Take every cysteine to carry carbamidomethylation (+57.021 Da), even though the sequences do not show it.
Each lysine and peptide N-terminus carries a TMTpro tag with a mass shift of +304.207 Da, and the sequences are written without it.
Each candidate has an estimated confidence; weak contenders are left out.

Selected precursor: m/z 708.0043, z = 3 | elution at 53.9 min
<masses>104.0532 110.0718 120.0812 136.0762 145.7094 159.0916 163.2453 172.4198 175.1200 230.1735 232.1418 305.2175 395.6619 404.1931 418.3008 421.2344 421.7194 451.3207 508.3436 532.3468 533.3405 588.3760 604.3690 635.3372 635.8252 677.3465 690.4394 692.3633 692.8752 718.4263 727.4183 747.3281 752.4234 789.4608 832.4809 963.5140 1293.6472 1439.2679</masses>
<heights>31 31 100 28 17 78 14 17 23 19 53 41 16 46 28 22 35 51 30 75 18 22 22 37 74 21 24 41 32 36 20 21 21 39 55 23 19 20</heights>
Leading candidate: LNWAFEM(ox)YDLDGDGR
Estimated confidence: high
Mods: oxidation on M7
Molecular formula: C88[13C]7H137N21[15N]2O30S
Theoretical neutral mass: 2120.9798 Da
Intensity explained: 48%
Bond coverage: 8 of 14
From protein: Hippocalcin-like protein 4 (Hpcal4, Q8BGZ1)
Residues whose order the peaks leave open: F5-Y8, D9-D11, G12-D13
Fragment assignments:
- 120.0812: immonium F
- 159.0916: immonium W
- 532.3468: b2
- 232.1418: y2
- 404.1931: y4
- 305.2175: cleaved tag
- 789.4608: b4
- 718.4263: b3
- 104.0532: immonium M
- 136.0762: immonium Y
- 418.3008: b1
- 690.4394: a3
- 175.1200: y1
- 747.3281: y7

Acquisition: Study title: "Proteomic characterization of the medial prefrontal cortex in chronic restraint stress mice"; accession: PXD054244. Derived from Mus musculus. Sample conditions: material: medial prefrontal cortex. Digestion: trypsin. Acquisition instrument: Orbitrap Fusion Lumos.